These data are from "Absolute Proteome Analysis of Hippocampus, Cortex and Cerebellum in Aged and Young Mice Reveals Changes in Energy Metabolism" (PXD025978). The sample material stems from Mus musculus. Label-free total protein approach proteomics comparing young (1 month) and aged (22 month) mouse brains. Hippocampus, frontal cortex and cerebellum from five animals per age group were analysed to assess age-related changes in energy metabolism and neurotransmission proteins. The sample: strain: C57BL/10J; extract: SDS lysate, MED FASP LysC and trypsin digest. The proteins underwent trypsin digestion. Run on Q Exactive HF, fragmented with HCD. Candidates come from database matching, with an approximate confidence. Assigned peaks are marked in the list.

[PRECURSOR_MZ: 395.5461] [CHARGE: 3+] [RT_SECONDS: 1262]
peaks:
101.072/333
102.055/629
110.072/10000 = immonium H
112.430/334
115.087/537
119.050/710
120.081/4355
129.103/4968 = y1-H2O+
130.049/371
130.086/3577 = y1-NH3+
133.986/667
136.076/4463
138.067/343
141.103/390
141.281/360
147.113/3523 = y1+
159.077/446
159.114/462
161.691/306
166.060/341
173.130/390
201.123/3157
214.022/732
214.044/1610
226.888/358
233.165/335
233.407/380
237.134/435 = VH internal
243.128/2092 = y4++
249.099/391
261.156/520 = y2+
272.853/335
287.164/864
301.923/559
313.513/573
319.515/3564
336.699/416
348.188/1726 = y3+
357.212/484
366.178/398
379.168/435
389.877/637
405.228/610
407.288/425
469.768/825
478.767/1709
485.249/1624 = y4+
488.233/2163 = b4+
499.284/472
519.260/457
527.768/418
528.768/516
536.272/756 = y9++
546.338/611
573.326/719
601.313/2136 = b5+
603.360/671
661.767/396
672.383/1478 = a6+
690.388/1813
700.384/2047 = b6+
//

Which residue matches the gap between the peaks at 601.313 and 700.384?
Observed 99.071, residue mass 99.068, matched to valine (V).

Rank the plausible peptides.
#1 LCRDLVHSNK [0.99]

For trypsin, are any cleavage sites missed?
No cut occurred after R3, so the count is 1.

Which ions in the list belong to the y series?
y1, y2, y3, y4 and y9.

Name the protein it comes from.
Thyroid hormone receptor-associated protein 3 (Thrap3, Q569Z6), residues 590 to 599.